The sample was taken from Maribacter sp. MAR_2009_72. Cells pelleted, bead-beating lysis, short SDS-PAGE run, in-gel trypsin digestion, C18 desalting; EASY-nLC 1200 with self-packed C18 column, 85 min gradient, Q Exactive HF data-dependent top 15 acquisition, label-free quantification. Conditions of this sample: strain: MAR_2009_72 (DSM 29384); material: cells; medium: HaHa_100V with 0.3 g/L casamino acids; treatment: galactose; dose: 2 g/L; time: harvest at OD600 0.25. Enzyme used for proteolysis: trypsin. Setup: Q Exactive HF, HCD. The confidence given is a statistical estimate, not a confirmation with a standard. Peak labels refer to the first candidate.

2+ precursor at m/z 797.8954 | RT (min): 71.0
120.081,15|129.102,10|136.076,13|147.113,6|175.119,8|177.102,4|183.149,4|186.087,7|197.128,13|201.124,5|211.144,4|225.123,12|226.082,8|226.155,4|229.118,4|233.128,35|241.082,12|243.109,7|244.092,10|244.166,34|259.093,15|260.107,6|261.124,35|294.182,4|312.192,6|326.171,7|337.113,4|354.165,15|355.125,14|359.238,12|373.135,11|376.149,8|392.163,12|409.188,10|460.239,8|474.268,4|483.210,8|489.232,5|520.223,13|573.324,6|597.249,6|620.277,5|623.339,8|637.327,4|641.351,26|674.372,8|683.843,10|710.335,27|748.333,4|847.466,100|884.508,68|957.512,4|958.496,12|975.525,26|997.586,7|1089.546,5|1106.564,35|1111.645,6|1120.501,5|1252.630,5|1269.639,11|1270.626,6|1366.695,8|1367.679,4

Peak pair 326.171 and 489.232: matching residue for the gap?
Delta = 163.061; match: tyrosine (Y) (residue mass 163.063).

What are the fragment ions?
y1 +R at 175.119; y3 +AL at 359.238; y4 +D at 474.268; y5 +Y at 637.327; y7 +PL at 847.466; y8 +Q at 975.525; y9 +M at 1106.564; y10 +Y at 1269.639; y11 +P at 1366.695; y11++ at 683.843; b2 +LD at 229.118; b3 +P at 326.171; b4 +Y at 489.232; b5 +M at 620.277; b6 +Q at 748.333; y8-H2O at 957.512; y8-NH3 at 958.496; y9-NH3 at 1089.546; a2 at 201.124; internal DPY at 376.149; internal PYM at 392.163; internal PYMQ at 520.223; Y immonium at 136.076

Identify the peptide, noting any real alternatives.
LDPYMQPLYDALR
Match probability: 0.90

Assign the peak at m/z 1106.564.
The ion at m/z 1106.564 is y9, corresponding to the last 9 residues (MQPLYDALR), charge 1+.

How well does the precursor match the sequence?
Error -6.2 ppm vs. calculated m/z 797.9003.

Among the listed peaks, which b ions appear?
b2, b3, b4, b5 and b6.

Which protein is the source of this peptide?
PhoH-like protein (SAMN05192540_2585, A0A1H4QI40, Maribacter dokdonensis), residues 182 to 194; number of other genes with the same peptide: 2.